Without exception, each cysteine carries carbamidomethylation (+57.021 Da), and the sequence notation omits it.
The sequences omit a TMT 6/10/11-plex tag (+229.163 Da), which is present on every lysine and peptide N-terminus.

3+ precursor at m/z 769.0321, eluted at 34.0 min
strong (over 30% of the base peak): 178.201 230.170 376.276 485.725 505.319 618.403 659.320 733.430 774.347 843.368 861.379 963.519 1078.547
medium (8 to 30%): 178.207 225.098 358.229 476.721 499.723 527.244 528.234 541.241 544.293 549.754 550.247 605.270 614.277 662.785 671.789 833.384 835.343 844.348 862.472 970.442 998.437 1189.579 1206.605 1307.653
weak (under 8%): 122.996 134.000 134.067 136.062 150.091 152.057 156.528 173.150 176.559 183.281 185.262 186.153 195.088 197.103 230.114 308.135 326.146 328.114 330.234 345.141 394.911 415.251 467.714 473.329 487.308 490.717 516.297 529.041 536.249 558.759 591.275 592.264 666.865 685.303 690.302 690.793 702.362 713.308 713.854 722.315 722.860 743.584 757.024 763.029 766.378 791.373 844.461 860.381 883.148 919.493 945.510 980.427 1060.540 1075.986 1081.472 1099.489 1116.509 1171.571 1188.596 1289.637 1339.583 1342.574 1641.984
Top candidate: QGEDN[+0.9840]SHTQDTEDLEK (prob. 0.99)
Chemical formula: C88[13C]8H151N23[15N]2O40
Precursor error: -0.6 ppm
Cleavages seen: 15 of 15
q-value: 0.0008
Taxon: Mus musculus
Annotated peaks: int(SH-CO) = 197.103; int(SH) = 225.098; int(TQ) = 230.114; cleaved tag = 230.170; int(SHT-H2O) = 308.135; int(SHT) = 326.146; a1 = 330.234; int(TQD) = 345.141; b1 = 358.229; y1 = 376.276; b2 = 415.251; y2-H2O = 487.308; b7-H2O++ = 490.717; b7++ = 499.723; y2 = 505.319; a3 = 516.297; b8-H2O++ = 541.241; b3 = 544.293; b8++ = 550.247; b9-H2O++ = 605.270; b9++ = 614.277; y3 = 618.403; b4 = 659.320; b10-H2O++ = 662.785; b10++ = 671.789; b11-H2O++ = 713.308; y10-H2O++ = 713.854; b11++ = 722.315; y10++ = 722.860; y4 = 733.430; precursor-H2O+++ = 763.029; y11++ = 766.378; b5 = 774.347; a6 = 833.384; b13-H2O++ = 835.343; b6-H2O = 843.368; b13++ = 844.348; y5-H2O = 844.461; b6 = 861.379; y5 = 862.472; y6-H2O = 945.510; y6 = 963.519; a7 = 970.442; b7-H2O = 980.427; b7 = 998.437; y7-H2O = 1060.540; y7 = 1078.547; b8-H2O = 1081.472; b8 = 1099.489; y8-H2O = 1188.596; y8-NH3 = 1189.579; y8 = 1206.605; y9-H2O = 1289.637; y9 = 1307.653; b10 = 1342.574

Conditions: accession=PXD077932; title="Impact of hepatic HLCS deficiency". Taxonomy: Mus musculus. Recorded for this sample: run type: fraction series; material: liver; genotype: Hlcs floxed; time: 24 h fasted; tmt mix: eGFP-injected control and iCre-injected Hlcs liver knockout; fraction: 18. The protease used was trypsin. Fragmentation by HCD; spectra measured on Orbitrap Fusion Lumos.